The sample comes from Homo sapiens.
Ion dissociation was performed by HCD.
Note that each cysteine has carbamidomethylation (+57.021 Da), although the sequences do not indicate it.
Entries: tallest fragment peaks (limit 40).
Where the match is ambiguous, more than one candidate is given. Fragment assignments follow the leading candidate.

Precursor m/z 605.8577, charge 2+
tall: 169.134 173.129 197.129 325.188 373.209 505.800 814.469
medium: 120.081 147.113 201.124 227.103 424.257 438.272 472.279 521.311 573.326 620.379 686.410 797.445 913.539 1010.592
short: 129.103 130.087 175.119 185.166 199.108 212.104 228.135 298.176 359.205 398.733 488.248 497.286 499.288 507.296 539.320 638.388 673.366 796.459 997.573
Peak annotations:
y1 +K	147.113
y3 +PE	373.209
y4 +V	472.279
y5 +T	573.326
y6 +I	686.410
y7 +Q	814.469
y8 +V	913.539
y9 +P	1010.592
y9^2	505.800
b2 +SL	201.124
b3 +P	298.176
b6 +VQI	638.388
y1-H2O	129.103
y1-NH3	130.087
y7-H2O	796.459
y7-NH3	797.445
y7-H2O^2	398.733
y9-NH3^2	497.286
b5-H2O	507.296
b6-H2O	620.379
a2	173.129
int PV-CO	169.134
int PV	197.129
int PE-CO	199.108
int PE	227.103
int VQ	228.135
int PVQ	325.188
int LPVQ	438.272
int PVQIT	539.320
Proposed peptide: SLPVQITVPEK (confidence 0.99)
Modified residues: none
Formula: C55H95N13O17
Calculated monoisotopic mass: 1209.6969 Da
Matched intensity: 90%
Backbone bonds with an ion: 8 of 10
Protein match: Disintegrin and metalloproteinase domain-containing protein 2 (ADAM2, Q99965)
Measured neutral mass: 1209.701 Da